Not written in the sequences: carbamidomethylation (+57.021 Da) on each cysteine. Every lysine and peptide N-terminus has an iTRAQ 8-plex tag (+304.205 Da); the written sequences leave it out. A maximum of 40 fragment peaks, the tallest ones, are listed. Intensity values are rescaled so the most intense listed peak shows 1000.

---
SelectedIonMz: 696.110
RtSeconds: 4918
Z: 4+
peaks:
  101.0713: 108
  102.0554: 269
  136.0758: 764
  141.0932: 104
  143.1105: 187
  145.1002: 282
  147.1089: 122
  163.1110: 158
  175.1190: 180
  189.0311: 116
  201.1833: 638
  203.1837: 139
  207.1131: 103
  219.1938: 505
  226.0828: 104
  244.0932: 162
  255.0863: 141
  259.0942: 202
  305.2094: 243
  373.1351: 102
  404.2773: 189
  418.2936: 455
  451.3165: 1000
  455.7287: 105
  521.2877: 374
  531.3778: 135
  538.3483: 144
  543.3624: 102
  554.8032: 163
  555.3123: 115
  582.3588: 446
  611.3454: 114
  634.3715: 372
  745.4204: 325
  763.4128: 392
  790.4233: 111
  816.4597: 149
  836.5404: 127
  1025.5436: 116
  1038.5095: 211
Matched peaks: imm. Q 101.0713, imm. E 102.0554, imm. Y 136.0758, NE-H2O internal 226.0828, NE internal 244.0932, EE internal 259.0942, NEE internal 373.1351, y_1 451.3165, b_2 521.2877, y_2 582.3588, b_3 634.3715, y_3 745.4204, b_4 763.4128, y_4 816.4597, b_6 1038.5095
Peptide call: TDLEM[+15.9949]QIESLNEELAYMK
P(correct): 90%
Not ruled out: -
Mods: oxidation on M5
Monoisotopic mass: 2780.4074 Da
Explained intensity: 51%
Bond coverage: 8 of 17
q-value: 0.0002

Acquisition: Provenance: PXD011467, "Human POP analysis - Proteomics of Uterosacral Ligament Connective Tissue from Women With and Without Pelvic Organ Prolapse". Sampled organism(s): Homo sapiens. Experimental condition: material: uterosacral ligament connective tissue. Protein cleavage by trypsin. The data come from Q Exactive.